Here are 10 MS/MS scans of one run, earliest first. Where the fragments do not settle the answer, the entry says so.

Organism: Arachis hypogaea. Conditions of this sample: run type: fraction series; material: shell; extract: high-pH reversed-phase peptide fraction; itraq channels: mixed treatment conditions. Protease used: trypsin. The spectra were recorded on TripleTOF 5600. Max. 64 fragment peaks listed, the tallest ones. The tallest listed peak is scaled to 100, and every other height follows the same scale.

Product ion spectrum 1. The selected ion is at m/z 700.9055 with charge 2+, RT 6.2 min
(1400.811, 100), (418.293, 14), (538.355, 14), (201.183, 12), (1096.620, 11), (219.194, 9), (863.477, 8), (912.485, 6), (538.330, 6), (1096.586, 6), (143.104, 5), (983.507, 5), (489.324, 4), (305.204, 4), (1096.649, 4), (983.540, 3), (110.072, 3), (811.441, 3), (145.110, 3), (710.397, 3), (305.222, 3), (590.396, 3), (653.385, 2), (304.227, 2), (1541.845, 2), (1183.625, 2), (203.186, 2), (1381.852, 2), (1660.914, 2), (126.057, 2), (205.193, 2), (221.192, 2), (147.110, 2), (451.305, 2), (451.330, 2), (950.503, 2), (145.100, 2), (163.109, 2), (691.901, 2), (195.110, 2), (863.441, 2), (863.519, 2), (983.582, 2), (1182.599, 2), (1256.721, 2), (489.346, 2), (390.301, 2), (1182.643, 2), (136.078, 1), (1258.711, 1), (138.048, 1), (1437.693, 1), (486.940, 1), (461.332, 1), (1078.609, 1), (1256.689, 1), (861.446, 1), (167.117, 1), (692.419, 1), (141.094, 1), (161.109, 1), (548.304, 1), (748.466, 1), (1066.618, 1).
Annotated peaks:
mz,ion
1400.811,parent
418.293,b1
538.355,y2
863.477,b6
912.485,y6
489.324,b2
983.540,y7
811.441,y5
710.397,y4
653.385,y3
950.503,b7
691.901,parent-H2O++
390.301,a1
461.332,a2
Top candidate: [+304.2054]-LATTGN[+0.9840]SK[+304.2054]
Chance of being right: 0.99
Competing matches: nothing close
Modified residues: an iTRAQ 8-plex tag on the N-terminus, deamidation on N6 and an iTRAQ 8-plex tag on K8 | Formula: C46[13C]14H105N15[15N]2O20 | Error: -12.0 ppm | Explained intensity: 55% | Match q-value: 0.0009 | Residues whose order the peaks leave open: none

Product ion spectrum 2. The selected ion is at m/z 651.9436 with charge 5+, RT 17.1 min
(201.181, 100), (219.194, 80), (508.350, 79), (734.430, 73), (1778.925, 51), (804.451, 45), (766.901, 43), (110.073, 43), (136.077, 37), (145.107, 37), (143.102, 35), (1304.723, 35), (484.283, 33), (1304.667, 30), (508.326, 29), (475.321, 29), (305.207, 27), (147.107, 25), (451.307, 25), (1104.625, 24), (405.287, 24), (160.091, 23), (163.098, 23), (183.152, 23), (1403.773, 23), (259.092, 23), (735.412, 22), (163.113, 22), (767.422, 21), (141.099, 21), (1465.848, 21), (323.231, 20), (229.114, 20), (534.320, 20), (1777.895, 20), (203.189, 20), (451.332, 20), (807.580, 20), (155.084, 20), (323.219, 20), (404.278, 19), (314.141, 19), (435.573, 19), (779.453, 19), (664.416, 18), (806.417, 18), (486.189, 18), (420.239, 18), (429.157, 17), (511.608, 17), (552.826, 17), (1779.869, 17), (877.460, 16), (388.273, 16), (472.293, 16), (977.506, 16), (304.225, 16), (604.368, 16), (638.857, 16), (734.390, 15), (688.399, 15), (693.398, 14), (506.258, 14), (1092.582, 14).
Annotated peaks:
mz,ion
1778.925,b10-H2O
766.901,b8++
110.073,H immonium
136.077,Y immonium
1304.723,b6
484.283,b3++
1104.625,b4
1403.773,b7
435.573,b6+++
779.453,y5
420.239,b1
511.608,b8+++
552.826,b4++
1779.869,b10-NH3
877.460,y6-NH3
977.506,y7-H2O
1092.582,y8
Top candidate: [+304.2054]-DK[+304.2054]DHAEVEYTVGPIPTDDGVGK[+304.2054] via the M+1 peak
Chance of being right: 0.60
Competing matches: nothing close

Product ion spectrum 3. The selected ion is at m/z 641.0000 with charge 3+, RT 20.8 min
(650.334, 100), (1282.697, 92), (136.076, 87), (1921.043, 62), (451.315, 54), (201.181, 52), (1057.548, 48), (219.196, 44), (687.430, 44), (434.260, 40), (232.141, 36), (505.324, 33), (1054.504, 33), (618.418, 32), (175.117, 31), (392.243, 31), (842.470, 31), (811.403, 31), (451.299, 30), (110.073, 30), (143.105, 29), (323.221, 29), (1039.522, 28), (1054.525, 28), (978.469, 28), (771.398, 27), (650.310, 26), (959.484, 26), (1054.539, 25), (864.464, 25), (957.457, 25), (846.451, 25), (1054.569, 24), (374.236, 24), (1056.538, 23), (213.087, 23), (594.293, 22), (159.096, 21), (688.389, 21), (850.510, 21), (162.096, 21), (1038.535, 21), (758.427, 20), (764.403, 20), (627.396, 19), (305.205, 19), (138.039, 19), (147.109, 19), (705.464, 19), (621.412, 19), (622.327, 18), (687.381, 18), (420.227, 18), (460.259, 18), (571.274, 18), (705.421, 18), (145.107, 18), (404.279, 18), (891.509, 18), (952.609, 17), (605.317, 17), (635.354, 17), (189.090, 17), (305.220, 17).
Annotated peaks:
mz,ion
650.334,b3
1057.548,y10 iso1
434.260,b1
232.141,y2
175.117,y1
1039.522,y10-NH3
959.484,y9
864.464,b5
846.451,b5-H2O
1056.538,y10
688.389,y6 iso1
1038.535,y10-H2O
758.427,y7
622.327,a3
687.381,y6
460.259,y4
Top candidate: [+304.2054]-ESELTPSNANILDGR via the M+1 peak
Chance of being right: 0.85
Competing matches: nothing close
Modified residues: an iTRAQ 8-plex tag on the N-terminus | Formula: C73[13C]7H134N23[15N]O30 | Explained intensity: 26% | Residues whose order the peaks leave open: S2-E3, L4-T5, S7-N8, N10-I11, L12-D13

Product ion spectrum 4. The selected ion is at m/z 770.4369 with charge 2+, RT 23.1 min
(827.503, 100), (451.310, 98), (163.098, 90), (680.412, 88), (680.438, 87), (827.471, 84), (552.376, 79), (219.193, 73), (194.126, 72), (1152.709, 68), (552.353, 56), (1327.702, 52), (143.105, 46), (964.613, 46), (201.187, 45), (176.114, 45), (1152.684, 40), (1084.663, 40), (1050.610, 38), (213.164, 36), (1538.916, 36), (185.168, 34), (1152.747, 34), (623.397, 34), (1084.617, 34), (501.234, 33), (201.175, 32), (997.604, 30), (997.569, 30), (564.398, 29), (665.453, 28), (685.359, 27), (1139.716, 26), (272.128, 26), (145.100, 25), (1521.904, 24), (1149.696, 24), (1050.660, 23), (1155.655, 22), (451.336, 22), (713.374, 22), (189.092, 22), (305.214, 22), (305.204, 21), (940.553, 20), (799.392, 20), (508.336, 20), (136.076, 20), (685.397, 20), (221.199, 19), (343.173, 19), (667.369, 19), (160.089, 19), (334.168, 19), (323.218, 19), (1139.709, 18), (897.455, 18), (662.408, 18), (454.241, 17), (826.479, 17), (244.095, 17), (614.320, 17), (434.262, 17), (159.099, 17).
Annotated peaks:
mz,ion
827.503,y5
451.310,y1
680.412,y4
552.376,y2
1327.702,y11
213.164,b2
185.168,a2
623.397,y3
1084.617,y8
997.604,y7
1155.655,y9
713.374,b8
940.553,y6
662.408,y4-H2O
Top candidate: LVGDASGLFGATK[+304.2054]
Chance of being right: 0.99
Competing matches: nothing close
Modified residues: an iTRAQ 8-plex tag on K13 | Formula: C62[13C]7H114N17[15N]O21 | Error: -1.2 ppm | Explained intensity: 29% | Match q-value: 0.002 | Residues whose order the peaks leave open: L1-V2, G3-D4

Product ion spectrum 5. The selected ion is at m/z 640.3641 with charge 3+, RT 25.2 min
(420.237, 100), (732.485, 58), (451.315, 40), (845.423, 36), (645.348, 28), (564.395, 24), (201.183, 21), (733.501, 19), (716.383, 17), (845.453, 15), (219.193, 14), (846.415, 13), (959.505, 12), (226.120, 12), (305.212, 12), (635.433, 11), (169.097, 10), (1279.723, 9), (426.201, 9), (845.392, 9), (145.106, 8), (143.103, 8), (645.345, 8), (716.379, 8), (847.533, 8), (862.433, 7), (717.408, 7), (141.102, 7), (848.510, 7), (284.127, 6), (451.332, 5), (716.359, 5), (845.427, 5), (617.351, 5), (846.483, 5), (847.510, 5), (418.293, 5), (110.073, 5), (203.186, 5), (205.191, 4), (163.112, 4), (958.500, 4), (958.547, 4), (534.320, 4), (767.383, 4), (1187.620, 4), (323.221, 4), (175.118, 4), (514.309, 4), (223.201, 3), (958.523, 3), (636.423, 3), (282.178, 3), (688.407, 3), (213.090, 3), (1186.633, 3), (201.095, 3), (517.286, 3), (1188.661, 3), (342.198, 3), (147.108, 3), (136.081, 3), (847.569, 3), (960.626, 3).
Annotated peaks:
mz,ion
420.237,b1
732.485,y4
451.315,y1
645.348,b3
564.395,y2
716.383,b4
305.212,cleaved tag
635.433,y3
169.097,internal-PA
141.102,internal-PA-CO
848.510,y5 iso1
845.427,b5
617.351,a3
847.510,y5
958.523,b6
282.178,internal-PAI
1186.633,b8
517.286,b2
342.198,internal-LID
Top candidate: [+304.2054]-DPQAELIDPAIK[+304.2054] via the M+1 peak
Chance of being right: 0.90
Competing matches: nothing close
Modified residues: an iTRAQ 8-plex tag on the N-terminus and an iTRAQ 8-plex tag on K12 | Formula: C72[13C]14H144N20[15N]2O26 | Explained intensity: 51% | Residues whose order the peaks leave open: none

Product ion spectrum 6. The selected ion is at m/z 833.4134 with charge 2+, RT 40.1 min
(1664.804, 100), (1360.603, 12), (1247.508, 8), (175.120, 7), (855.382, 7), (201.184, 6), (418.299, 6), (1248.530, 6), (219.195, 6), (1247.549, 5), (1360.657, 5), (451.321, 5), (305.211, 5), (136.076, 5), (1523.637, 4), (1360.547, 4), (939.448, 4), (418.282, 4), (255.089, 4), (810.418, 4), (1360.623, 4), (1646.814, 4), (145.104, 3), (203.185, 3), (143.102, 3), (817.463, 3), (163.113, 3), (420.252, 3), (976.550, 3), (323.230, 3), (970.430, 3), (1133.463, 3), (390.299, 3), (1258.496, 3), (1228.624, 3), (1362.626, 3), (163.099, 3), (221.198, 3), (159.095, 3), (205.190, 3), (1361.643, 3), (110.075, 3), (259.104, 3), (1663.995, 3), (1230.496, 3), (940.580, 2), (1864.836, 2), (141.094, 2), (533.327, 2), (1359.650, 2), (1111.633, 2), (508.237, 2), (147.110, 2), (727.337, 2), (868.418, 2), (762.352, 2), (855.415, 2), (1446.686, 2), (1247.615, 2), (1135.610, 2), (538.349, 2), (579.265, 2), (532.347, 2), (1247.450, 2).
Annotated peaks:
mz,ion
1664.804,parent
1247.508,y10
175.120,y1
855.382,y7
418.299,b1
305.211,cleaved tag
136.076,Y immonium
810.418,b4
970.430,y8
1133.463,y9
390.299,a1
1228.624,b8
1230.496,y10-NH3
1359.650,b9
508.237,y4
579.265,y5
532.347,b2
Top candidate: [+304.2054]-INYDEFAAMMR via the M+1 peak
Chance of being right: 0.99
Competing matches: nothing close
Modified residues: an iTRAQ 8-plex tag on the N-terminus | Formula: C66[13C]7H113N18[15N]O21S2 | Explained intensity: 51% | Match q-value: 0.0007 | Residues whose order the peaks leave open: E5-F6

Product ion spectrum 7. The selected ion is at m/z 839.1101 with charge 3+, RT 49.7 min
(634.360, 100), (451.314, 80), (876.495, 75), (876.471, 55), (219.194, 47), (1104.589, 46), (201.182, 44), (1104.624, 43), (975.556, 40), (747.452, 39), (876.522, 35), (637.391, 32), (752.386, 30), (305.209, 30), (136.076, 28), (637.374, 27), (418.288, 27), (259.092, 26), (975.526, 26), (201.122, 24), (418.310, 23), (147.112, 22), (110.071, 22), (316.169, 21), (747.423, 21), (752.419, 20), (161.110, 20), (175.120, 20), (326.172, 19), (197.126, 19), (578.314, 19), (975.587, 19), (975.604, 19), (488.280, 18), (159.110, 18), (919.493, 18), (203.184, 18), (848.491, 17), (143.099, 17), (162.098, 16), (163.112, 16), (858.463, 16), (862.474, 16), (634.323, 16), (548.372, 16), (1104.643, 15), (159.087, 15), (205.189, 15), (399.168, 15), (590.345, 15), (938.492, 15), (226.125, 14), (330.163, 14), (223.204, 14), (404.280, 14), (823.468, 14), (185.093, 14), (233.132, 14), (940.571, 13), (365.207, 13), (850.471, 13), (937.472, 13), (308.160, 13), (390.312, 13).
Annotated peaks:
mz,ion
634.360,b3
451.314,y1
876.495,b5
1104.624,b7
975.556,b6
747.452,b4
305.209,cleaved tag
637.374,y3
418.288,b1
752.419,y4
919.493,y6-H2O
848.491,a5
858.463,b5-H2O
330.163,internal-TDI
937.472,y6
Top candidate: [+304.2054]-LTDIEVELTEMNAN[+0.9840]GEK[+304.2054]
Chance of being right: 0.80
Competing matches: [+304.2054]-LTDIEVELTEMN[+0.9840]ANGEK[+304.2054] (confidence 0.10)

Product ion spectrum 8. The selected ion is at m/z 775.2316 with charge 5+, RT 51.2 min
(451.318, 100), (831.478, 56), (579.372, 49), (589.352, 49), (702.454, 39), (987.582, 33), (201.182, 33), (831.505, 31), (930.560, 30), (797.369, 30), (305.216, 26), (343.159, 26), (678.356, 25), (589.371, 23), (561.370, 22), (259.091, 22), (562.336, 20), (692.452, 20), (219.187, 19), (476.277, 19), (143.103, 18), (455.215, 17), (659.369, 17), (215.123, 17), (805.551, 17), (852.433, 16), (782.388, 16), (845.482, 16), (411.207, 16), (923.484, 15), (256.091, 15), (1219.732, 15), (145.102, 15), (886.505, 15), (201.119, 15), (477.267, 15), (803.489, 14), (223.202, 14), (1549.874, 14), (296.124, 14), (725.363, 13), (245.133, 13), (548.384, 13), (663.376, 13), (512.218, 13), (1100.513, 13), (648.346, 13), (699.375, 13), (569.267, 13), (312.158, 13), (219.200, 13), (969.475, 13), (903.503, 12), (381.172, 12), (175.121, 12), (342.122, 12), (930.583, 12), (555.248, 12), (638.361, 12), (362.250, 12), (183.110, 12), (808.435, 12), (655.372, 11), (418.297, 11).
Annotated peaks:
mz,ion
451.318,y1
831.478,b5
579.372,y2
589.352,b3
702.454,b4
987.582,b7
930.560,b6
561.370,a3
692.452,y3
476.277,b2
805.551,y4
1219.732,y8
886.505,y13++
803.489,a5
Top candidate: [+304.2054]-GNILEVGPQNASQVTLSSPVLNEGDLELLQK[+304.2054] via the M+1 peak
Chance of being right: 0.55
Competing matches: [+304.2054]-GNILEVGPQN[+0.9840]ASQVTLSSPVLNEGDLELLQK[+304.2054] (confidence 0.20)

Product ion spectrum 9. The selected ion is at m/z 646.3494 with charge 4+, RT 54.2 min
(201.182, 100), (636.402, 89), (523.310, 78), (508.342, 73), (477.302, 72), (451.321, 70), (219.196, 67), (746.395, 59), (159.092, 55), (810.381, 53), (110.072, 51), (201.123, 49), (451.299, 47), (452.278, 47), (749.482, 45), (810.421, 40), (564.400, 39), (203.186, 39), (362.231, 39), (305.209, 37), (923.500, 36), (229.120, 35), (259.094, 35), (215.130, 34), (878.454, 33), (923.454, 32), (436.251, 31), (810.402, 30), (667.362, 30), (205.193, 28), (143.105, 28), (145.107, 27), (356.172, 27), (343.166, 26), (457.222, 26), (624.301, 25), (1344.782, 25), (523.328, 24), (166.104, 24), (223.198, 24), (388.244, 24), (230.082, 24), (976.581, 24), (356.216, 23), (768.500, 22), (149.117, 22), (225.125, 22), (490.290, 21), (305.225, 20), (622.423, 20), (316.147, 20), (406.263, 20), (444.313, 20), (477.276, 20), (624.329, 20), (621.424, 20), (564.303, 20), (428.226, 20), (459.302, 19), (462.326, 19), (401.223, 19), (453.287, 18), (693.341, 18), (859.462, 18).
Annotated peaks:
mz,ion
508.342,y2
477.302,b2
451.321,y1
110.072,H immonium
923.500,b6
810.402,b5
976.581,y6
768.500,y4
406.263,b1
624.329,b3
621.424,y3
453.287,y5++
Top candidate: [+304.2054]-TAM[+15.9949]ADLVLDNLEAHFLGK[+304.2054]
Chance of being right: 0.99
Competing matches: nothing close
Modified residues: an iTRAQ 8-plex tag on the N-terminus, oxidation on M3 and an iTRAQ 8-plex tag on K18 | Formula: C101[13C]14H188N28[15N]2O34S | Error: -13.6 ppm | Explained intensity: 21% | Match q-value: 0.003 | Residues whose order the peaks leave open: A4-D5, V7-E12

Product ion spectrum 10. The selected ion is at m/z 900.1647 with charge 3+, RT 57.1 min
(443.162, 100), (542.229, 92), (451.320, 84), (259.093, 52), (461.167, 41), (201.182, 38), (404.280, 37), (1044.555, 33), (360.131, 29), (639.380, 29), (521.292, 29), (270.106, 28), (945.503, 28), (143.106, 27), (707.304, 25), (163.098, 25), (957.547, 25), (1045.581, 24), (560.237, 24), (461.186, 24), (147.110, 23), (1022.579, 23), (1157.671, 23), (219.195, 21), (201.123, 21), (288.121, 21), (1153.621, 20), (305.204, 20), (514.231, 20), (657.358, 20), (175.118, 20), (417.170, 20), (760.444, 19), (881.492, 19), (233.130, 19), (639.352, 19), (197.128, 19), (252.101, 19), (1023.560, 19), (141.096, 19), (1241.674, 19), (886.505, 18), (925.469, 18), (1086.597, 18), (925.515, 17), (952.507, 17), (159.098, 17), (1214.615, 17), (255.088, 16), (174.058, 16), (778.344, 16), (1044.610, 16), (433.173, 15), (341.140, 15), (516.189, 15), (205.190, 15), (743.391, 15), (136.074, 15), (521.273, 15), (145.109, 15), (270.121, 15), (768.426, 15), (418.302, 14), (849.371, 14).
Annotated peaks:
mz,ion
1044.555,y10
957.547,b6
1157.671,y11
657.358,b9++
175.118,y1
886.505,y8
1214.615,b8
743.391,b4
Top candidate: [+304.2054]-HSVN[+0.9840]TIEQVDILSALADVALER
Chance of being right: 0.40
Competing matches: nothing close